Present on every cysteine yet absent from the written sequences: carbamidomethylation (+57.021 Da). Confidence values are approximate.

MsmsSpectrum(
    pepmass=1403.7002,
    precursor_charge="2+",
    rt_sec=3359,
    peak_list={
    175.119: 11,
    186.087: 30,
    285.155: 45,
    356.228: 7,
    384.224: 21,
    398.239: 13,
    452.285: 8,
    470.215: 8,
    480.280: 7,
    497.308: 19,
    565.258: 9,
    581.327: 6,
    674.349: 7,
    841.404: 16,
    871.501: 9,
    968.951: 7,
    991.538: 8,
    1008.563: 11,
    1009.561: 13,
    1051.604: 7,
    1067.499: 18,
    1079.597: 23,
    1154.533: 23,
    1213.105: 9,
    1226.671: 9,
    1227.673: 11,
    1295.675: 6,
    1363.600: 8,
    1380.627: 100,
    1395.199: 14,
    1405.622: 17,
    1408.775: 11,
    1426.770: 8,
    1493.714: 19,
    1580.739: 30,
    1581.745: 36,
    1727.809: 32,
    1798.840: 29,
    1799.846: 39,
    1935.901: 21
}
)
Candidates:
1) GQVVLLNFHAFSLPESPEYIMQMR	0.99
Precursor error: -4.4 ppm; Bonds covered: 15 of 23; Neutral mass: 2805.386 Da
Identified fragments:
m/z 175.119: y1
m/z 565.258: y4
m/z 841.404: y6
m/z 1067.499: y8
m/z 1154.533: y9
m/z 1380.627: y11
m/z 1493.714: y12
m/z 1580.739: y13
m/z 1727.809: y14
m/z 1798.840: y15
m/z 1935.901: y16
m/z 186.087: b2
m/z 285.155: b3
m/z 384.224: b4
m/z 497.308: b5
m/z 871.501: b8
m/z 1008.563: b9
m/z 1079.597: b10
m/z 1226.671: b11
m/z 1426.770: b13
m/z 1363.600: y11-NH3
m/z 480.280: b5-NH3
m/z 991.538: b9-NH3
m/z 1295.675: b12-H2O
m/z 1408.775: b13-H2O
m/z 356.228: a4
m/z 1051.604: a10
m/z 1395.199: p-NH3(2+)
m/z 470.215: int(NFHA)
m/z 1009.561: b9 iso1
m/z 1227.673: b11 iso1
m/z 1581.745: y13 iso1
m/z 1799.846: y15 iso1

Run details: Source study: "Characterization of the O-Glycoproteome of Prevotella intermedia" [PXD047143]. The origin of the sample is Prevotella intermedia ATCC 25611 = DSM 20706. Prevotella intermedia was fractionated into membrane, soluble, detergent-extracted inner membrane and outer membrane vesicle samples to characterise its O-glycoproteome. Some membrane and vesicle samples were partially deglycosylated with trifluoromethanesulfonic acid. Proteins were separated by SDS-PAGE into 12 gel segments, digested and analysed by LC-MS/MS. The sample: strain: ATCC 25611. Digestion enzyme: trypsin. The spectra were recorded on Orbitrap Fusion Lumos.